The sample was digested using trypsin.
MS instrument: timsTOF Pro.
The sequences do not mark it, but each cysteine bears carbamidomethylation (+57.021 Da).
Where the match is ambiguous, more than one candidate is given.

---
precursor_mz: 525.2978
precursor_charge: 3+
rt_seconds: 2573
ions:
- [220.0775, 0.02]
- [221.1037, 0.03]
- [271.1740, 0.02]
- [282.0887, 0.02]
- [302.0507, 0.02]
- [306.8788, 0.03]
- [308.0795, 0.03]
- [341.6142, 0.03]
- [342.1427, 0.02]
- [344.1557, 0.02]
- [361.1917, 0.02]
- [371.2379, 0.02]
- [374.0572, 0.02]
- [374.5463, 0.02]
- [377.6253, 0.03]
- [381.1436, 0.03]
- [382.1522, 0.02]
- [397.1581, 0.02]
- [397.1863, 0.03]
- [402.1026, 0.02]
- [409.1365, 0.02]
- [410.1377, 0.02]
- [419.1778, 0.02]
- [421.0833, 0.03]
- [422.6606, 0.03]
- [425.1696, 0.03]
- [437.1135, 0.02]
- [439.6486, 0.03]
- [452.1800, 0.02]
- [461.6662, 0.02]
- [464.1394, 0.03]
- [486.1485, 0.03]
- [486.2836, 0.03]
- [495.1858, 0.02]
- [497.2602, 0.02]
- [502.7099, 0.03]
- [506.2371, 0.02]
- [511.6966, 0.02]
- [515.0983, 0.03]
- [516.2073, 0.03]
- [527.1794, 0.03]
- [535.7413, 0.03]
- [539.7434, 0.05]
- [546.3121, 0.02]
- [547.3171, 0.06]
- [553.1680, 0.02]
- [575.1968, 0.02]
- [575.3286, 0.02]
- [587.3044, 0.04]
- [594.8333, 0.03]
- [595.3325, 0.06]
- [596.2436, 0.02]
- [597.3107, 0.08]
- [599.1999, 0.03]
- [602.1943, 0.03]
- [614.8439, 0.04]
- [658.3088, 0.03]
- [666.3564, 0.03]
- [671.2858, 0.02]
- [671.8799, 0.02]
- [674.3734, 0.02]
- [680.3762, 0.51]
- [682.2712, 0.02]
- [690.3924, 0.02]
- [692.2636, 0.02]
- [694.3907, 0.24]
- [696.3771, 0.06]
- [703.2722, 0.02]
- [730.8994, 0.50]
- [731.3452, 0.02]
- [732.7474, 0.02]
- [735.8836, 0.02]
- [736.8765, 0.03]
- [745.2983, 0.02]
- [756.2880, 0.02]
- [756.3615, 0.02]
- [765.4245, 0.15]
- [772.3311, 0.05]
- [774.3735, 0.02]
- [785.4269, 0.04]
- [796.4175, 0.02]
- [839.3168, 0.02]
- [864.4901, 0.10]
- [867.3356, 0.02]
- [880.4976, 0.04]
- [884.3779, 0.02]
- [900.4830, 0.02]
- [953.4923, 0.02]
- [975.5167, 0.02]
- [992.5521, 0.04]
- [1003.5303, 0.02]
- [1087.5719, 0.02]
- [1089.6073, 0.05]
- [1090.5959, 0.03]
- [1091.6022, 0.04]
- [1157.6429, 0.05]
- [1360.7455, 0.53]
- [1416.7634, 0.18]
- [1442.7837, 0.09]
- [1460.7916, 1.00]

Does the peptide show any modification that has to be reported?
No.

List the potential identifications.
LTGGRPQVAFSATLR
How sure: 99%

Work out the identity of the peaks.
  547.32 y5
  694.39 y6
  765.42 y7
  864.49 y8
  992.55 y9
  1089.61 y10
  680.38 y13 2+
  1460.79 y14
  730.90 y14 2+
  880.50 b9
  271.17 y2-NH3
  371.24 y3-H2O
  975.52 y9-NH3
  614.84 y11-NH3 2+
  1442.78 y14-H2O

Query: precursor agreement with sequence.
The theoretical value, m/z 525.2985, yields a relative error of -1.3 ppm.

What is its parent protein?
Complement C1q-like protein 2 (LOC115171124, A0A673WHS9, Salmo trutta), residues 94 to 108; the same sequence is also encoded elsewhere (other genes: 1).